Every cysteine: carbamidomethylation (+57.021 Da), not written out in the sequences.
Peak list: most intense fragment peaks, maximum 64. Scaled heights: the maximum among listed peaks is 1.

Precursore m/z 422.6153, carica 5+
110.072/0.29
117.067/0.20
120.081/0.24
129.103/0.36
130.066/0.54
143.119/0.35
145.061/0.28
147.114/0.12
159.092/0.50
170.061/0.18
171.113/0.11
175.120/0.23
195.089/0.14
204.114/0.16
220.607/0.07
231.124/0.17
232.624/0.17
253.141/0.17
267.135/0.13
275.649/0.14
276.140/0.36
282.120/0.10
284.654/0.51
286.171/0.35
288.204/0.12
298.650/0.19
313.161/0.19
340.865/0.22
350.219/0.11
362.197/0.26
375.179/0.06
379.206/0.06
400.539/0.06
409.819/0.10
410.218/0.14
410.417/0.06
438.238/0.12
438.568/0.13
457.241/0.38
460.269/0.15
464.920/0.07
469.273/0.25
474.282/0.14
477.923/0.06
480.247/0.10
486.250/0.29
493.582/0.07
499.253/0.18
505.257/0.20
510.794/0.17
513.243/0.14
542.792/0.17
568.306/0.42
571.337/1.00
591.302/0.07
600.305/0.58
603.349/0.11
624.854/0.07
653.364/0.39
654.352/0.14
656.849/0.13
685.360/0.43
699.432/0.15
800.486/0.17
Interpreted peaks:
ion	m/z
imm. H	110.072
int. GS-28	117.067
int. GL-28	143.119
int. GS	145.061
imm. W	159.092
int. GL	171.113
y(1)	175.120
int. HG	195.089
int. HGS	282.120
y(4)^2	286.171
y(2)	288.204
b(5)^2	298.650
y(5)^2	350.219
y(8)^3	362.197
y(9)^3	400.539
precursor-64^5	409.819
b(4)	410.218
y(10)^3	438.238
y(10)^3 isotope	438.568
y(11)^3	457.241
y(7)-18^2	460.269
y(7)^2	469.273
y(3)	474.282
y(12)^3	486.250
y(13)^3	505.257
y(8)-64^2	510.794
b(10)^2	513.243
y(8)^2	542.792
y(9)-64^2	568.306
y(4)	571.337
y(9)-18^2	591.302
y(9)^2	600.305
y(11)-64^2	653.364
y(10)^2	656.849
y(11)^2	685.360
y(5)	699.432
y(6)	800.486
Candidate: KHGSWGSGLDM[Oxidation]HTKPWIR
Estimated confidence: confident
Other candidates: none
Modifications: oxidation on M11; Chemical formula: C94H141N29O25S; Calculated mass: 2108.0374 Da; Precursor mass error: +1.3 ppm; Cleavages seen: 14 of 17; From protein: S-methylmethionine--homocysteine S-methyltransferase BHMT2 (BHMT2, Q9H2M3); Neutral mass: 2108.040 Da

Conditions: In terms of species, the sample is from Homo sapiens. The data were collected using HCD fragmentation.